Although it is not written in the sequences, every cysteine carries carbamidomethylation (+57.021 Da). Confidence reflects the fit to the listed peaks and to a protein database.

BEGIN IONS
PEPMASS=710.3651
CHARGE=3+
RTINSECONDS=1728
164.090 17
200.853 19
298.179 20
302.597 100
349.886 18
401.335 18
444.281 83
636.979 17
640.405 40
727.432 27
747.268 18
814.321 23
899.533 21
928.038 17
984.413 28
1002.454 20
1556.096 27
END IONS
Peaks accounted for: 444.28: y_4, 640.41: y_6 +PV, 727.43: y_7 +S, 899.53: y_9 +TA, 1002.45: b_9, 298.18: int(PVT)
Peptide call: VASDRQEDTVETASPVPVTK - 0.90
Modified residues: none; Calculated monoisotopic mass: 2128.0648 Da; Explained intensity: 41%; Cleavages seen: 5 of 19; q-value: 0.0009; Species: Aspergillus brasiliensis

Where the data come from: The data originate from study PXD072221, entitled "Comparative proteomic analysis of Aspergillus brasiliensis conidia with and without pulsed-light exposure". Derived from Aspergillus brasiliensis CBS 101740. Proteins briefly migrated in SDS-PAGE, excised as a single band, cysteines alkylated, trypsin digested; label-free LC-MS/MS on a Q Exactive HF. Recorded for this sample: strain: CBS 101740; material: conidia; treatment: untreated control; dose: 0 J/cm2. The enzyme used for digestion was trypsin. Mass spectrometer: Q Exactive HF.